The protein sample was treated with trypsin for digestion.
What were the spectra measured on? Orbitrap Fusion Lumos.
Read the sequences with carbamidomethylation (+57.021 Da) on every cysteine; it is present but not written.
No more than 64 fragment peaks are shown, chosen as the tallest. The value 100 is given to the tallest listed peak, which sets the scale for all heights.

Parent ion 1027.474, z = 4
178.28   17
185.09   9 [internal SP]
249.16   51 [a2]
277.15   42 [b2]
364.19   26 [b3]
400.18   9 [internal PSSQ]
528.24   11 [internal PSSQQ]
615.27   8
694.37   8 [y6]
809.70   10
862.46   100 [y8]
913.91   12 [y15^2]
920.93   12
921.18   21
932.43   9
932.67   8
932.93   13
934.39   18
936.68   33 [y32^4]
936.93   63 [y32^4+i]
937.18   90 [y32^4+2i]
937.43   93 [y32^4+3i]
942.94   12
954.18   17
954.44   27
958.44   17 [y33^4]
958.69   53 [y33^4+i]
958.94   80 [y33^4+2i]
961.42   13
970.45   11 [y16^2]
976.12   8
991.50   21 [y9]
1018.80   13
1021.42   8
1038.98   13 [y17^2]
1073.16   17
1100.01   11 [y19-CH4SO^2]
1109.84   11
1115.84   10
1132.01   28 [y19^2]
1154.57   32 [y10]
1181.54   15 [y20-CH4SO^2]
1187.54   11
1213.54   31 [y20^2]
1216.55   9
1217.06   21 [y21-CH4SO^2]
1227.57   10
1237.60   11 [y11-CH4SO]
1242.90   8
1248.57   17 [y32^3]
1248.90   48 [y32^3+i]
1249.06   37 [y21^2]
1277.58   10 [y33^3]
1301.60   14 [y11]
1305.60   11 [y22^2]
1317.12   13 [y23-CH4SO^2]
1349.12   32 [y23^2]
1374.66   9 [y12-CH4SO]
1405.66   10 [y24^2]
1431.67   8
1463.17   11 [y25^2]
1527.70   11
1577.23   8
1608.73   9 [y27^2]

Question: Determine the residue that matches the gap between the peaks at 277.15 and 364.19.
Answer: The difference is 87.04, which corresponds to serine (S), residue mass 87.03.

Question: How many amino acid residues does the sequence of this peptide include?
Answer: 35 amino acid residues.

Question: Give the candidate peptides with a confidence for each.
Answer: LYSPSSQQYQDISIAYGEHLMQEHM[+15.9949]YEPAGLMFAR
Match probability: 0.95
Other possibilities: nothing close